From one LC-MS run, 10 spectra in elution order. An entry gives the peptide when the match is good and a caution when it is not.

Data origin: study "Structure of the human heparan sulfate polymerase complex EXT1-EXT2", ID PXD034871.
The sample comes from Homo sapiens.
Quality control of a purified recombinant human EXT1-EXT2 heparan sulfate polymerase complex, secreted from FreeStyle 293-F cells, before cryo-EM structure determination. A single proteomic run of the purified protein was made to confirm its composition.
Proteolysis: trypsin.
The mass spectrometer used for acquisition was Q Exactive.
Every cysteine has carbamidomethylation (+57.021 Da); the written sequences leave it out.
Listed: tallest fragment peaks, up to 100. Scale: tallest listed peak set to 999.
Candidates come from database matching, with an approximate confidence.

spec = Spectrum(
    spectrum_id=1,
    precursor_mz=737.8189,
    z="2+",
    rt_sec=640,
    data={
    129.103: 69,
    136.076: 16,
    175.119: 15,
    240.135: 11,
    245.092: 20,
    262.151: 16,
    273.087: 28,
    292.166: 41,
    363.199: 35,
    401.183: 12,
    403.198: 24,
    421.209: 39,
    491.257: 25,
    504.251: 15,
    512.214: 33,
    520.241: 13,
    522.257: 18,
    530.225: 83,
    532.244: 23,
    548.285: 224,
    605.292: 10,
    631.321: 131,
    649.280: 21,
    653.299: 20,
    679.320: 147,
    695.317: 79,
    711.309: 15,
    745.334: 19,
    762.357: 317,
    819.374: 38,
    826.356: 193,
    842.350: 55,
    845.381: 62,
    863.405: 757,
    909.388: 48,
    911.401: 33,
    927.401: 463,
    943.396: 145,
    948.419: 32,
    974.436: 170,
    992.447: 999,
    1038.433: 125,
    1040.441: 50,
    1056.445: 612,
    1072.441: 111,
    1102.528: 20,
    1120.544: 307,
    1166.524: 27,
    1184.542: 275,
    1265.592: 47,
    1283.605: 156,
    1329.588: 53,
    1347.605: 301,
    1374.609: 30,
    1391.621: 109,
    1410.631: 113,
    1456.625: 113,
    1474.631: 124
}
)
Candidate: [Gln->pyro-Glu]-QYKETM[Oxidation]M[Oxidation]GQTSR (0.90)
Precursor error: +0.3 ppm
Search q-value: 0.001
Peak annotations:
y5: 548.285
y8: 943.396
y6-CH4SO: 631.321
parent: 1474.631
y9: 1072.441
y6: 695.317
y7: 842.350
y3: 363.199
y4: 491.257
b3: 403.198
b4: 532.244
immonium Y: 136.076
y2: 262.151
y1: 175.119

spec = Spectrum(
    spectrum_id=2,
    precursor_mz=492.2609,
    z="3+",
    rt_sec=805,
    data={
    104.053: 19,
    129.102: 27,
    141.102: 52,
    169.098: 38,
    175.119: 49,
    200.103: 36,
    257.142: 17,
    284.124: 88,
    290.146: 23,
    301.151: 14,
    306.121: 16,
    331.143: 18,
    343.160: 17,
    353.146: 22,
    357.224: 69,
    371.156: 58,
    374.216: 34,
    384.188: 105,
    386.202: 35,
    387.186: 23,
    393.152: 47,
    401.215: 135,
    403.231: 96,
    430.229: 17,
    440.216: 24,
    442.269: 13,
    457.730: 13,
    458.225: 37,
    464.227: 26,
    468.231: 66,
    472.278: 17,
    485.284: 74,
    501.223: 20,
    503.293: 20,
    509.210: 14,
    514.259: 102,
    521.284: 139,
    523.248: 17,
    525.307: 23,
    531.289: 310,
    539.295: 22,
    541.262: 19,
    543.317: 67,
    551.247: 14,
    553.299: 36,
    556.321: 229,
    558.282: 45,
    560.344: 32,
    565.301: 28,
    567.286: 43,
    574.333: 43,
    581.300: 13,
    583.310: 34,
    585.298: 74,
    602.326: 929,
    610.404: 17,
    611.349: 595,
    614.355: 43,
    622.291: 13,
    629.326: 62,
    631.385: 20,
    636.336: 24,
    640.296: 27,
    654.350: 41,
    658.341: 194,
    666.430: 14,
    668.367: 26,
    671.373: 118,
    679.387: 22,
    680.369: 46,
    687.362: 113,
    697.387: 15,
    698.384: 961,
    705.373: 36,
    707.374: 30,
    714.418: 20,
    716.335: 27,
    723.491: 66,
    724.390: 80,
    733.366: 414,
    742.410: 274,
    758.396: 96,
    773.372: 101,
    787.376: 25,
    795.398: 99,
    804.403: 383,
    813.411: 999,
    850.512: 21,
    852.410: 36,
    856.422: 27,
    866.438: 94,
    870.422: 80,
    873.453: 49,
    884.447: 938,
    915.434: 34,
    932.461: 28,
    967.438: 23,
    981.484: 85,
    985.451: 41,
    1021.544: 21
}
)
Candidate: unassigned

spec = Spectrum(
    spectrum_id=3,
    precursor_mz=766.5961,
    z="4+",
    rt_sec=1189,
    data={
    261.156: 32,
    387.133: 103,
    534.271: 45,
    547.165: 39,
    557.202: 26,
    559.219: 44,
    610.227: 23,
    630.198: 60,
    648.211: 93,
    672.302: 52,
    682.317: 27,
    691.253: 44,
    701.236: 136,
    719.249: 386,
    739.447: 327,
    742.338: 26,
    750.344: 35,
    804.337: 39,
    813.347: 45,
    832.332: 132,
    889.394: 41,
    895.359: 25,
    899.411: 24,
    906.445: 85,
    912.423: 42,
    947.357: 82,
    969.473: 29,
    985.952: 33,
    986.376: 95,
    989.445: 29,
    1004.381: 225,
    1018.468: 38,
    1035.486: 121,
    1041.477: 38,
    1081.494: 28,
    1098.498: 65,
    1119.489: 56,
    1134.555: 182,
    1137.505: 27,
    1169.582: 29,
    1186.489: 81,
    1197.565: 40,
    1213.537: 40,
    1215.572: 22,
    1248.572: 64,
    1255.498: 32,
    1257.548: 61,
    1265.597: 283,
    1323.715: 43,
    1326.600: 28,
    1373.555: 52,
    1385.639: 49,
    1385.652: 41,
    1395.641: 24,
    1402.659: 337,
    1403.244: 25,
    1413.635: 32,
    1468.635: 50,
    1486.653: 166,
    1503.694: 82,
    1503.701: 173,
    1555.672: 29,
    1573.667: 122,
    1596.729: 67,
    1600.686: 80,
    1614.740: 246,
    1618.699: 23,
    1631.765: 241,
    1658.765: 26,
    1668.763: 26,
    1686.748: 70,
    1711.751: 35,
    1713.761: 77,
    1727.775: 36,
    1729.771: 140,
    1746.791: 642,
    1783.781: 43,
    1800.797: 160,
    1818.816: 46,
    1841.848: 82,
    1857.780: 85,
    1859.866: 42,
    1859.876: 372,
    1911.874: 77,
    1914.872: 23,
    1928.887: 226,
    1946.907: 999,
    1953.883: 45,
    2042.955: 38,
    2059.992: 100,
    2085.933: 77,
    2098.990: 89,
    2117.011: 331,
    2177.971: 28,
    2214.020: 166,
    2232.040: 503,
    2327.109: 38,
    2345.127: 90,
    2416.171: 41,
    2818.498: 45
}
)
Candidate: CPECTAIDGLSLDQTHMVERSECINK (0.95)
Precursor error: -0.4 ppm
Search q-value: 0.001
Peak annotations:
y16: 1946.907
y14: 1746.791
y19: 2232.040
b6: 719.249
y15: 1859.876
y11: 1402.659
y18: 2117.011
y10: 1265.597
y13-NH3: 1614.740
y13: 1631.765
y16-H2O: 1928.887
b9: 1004.381
y9: 1134.555
y12: 1503.701
y19-H2O: 2214.020
y14-NH3: 1729.771
b6-H2O: 701.236
b7: 832.332
y8: 1035.486
b3: 387.133
y17: 2059.992
b9-H2O: 986.376
b5: 648.211
y20: 2345.127
y18-H2O: 2098.990
y7: 906.445
y15-H2O: 1841.848
b8: 947.357
b11-H2O: 1186.489
y10-NH3: 1248.572
b5-H2O: 630.198
PECTAI internal: 672.302
y11-NH3: 1385.639
y4: 534.271
a6: 691.253
PECTA internal: 559.219
y21: 2416.171
b4: 547.165
a7: 804.337
y17-NH3: 2042.955
y8-NH3: 1018.468
y20-H2O: 2327.109
y6: 750.344
y2: 261.156

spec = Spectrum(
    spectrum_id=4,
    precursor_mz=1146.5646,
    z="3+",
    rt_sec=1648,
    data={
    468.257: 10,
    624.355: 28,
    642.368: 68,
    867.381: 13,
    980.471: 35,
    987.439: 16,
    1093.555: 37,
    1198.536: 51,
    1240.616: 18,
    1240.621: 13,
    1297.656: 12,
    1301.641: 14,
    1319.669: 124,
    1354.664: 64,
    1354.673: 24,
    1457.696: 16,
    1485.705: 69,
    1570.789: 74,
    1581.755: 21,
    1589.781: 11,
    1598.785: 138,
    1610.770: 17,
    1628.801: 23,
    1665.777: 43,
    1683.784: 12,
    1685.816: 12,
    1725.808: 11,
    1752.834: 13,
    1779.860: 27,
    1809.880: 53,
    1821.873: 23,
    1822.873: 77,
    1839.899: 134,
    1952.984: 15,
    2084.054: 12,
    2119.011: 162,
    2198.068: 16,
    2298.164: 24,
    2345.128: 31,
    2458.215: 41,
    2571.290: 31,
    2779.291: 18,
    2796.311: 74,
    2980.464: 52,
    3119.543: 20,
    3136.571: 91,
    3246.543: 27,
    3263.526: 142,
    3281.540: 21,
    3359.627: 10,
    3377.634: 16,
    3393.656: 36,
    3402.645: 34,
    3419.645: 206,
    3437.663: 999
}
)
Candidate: WDRGTNHLLFNMLPGGPPDYNTALDVPRDR (0.99)
Precursor error: -0.4 ppm
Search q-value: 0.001
Peak annotations:
parent: 3437.663
b19: 2119.011
b13: 1598.785
y17: 1839.899
y11: 1319.669
y28: 3136.571
y17-NH3: 1822.873
a13: 1570.789
b25: 2796.311
b12: 1485.705
y5: 642.368
b11: 1354.664
b16: 1809.880
y27: 2980.464
y22: 2458.215
b9: 1093.555
b8: 980.471
y23: 2571.290
y21: 2345.128
y5-H2O: 624.355
b29-NH3: 3246.543
y24++: 1354.673
y17-H2O: 1821.873
y14: 1628.801
b13-NH3: 1581.755
y28-NH3: 3119.543
b25-NH3: 2779.291
y20: 2198.068
y18: 1952.984
b10: 1240.621
b7: 867.381
y15: 1685.816
y16-NH3: 1725.808
DVPR internal: 468.257

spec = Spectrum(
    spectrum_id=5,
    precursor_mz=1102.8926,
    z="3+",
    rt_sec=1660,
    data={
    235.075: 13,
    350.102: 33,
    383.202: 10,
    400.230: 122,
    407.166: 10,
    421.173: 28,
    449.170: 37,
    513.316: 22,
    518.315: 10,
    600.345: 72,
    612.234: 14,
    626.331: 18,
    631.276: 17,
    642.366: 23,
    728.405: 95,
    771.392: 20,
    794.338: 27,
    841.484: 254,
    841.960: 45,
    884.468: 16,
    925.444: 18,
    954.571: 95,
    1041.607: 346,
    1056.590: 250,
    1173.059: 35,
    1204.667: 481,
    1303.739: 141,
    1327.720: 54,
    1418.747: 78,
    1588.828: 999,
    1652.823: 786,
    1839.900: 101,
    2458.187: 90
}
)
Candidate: not identified

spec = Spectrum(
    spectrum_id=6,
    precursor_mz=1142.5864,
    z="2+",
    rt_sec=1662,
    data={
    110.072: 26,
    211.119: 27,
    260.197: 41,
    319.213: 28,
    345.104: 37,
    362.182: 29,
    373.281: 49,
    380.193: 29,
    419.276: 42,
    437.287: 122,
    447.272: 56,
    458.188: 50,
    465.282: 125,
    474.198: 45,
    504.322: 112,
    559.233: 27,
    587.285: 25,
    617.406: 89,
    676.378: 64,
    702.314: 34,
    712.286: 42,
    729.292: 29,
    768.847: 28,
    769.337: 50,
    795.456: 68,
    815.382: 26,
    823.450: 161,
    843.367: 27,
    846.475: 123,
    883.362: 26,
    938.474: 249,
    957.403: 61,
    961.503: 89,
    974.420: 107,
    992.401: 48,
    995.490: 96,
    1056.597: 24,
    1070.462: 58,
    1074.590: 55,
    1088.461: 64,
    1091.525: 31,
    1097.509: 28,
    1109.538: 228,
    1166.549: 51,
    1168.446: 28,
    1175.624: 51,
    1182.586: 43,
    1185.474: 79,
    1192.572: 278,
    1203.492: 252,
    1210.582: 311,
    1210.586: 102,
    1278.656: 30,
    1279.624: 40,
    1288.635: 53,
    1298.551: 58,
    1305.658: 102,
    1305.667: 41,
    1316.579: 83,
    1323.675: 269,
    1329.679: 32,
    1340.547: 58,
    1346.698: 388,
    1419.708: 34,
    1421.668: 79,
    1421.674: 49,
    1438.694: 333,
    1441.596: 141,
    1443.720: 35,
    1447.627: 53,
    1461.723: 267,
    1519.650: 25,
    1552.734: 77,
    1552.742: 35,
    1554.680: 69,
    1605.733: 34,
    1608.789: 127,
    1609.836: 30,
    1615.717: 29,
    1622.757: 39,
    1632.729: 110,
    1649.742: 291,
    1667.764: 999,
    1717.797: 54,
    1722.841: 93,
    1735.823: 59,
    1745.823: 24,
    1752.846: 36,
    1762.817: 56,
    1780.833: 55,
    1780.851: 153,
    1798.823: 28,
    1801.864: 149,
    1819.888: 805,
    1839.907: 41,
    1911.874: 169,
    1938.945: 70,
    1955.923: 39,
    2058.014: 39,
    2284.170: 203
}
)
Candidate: not identified

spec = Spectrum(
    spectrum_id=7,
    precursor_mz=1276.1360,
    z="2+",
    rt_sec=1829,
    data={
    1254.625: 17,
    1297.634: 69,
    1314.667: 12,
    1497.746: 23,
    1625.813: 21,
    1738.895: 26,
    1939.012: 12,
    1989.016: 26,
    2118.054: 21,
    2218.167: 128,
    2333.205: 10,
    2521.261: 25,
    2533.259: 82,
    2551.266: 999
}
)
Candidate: MSDVYSILQSIPQRQIEEMQR (0.90)
Precursor error: +0.2 ppm
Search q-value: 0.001
Peak annotations:
parent: 2551.266
y18: 2218.167
y10-NH3: 1297.634
b17: 1989.016
y14-NH3: 1738.895
y12-NH3: 1497.746
b18: 2118.054
y13-NH3: 1625.813
y16-NH3: 1939.012
y10: 1314.667
y19: 2333.205

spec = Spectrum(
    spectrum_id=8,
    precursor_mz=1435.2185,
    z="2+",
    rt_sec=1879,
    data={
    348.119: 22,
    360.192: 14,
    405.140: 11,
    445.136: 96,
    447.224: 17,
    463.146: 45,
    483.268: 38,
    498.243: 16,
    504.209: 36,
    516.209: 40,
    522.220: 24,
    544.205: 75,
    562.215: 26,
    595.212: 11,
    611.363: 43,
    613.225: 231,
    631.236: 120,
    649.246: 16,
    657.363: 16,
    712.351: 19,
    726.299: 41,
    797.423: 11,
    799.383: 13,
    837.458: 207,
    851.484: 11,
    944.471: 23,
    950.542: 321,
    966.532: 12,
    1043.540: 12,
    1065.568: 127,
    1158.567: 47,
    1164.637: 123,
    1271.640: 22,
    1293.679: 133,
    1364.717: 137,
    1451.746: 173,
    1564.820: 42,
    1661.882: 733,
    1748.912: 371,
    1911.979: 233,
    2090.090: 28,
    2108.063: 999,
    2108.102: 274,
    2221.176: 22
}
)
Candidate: no peptide assigned

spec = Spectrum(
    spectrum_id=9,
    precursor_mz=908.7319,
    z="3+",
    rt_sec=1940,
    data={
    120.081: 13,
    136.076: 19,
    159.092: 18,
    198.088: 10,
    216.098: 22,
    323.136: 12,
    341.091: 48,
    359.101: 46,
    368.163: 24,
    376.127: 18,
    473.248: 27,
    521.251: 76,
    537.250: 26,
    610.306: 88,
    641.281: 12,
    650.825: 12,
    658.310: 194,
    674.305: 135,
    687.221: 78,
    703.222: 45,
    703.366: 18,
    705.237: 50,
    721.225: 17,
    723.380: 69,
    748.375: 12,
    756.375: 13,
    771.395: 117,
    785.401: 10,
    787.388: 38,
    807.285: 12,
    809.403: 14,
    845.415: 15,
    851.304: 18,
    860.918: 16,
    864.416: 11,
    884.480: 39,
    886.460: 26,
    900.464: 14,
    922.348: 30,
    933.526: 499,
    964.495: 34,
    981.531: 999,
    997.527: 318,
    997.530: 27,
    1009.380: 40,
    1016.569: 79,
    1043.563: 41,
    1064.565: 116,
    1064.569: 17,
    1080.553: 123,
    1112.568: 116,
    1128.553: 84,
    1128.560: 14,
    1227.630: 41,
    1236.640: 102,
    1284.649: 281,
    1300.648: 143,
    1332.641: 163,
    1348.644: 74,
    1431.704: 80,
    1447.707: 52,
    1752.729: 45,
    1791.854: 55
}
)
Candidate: QSCM[Oxidation]NTFASWFGYM[Oxidation]PLIHSQMR (0.70); alternatively QSCMNTFASW[Oxidation]FGYM[Oxidation]PLIHSQMR (0.20)
These differ only in where the modification sits.
Peak annotations (best match):
y8: 981.531
y11-CH4SO: 1284.649
y5: 658.310
y6: 771.395
y4: 521.251
y11: 1348.644
b3-NH3: 359.101
y10-CH4SO: 1227.630
y7: 884.480
y8-NH3: 964.495
FGY internal: 368.163
b2: 216.098
immonium Y: 136.076
b3: 376.127
immonium W: 159.092
b6-NH3: 721.225
y9-CH4SO: 1064.569
y9: 1128.560
immonium F: 120.081
y5-NH3: 641.281
b2-H2O: 198.088

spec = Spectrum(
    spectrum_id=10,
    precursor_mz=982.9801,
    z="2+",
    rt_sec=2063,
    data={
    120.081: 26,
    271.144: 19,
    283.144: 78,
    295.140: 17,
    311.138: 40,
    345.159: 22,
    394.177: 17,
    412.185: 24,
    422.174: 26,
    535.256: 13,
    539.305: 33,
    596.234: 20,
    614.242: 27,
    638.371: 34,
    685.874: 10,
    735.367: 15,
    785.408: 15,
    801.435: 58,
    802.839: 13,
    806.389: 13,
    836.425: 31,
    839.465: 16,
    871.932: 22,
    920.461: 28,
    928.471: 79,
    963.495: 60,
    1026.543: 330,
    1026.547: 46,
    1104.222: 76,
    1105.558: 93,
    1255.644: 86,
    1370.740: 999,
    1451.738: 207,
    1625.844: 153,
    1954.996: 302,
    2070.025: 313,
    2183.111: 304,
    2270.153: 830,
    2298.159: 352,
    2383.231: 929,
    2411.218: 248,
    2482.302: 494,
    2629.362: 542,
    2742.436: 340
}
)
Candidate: no reliable match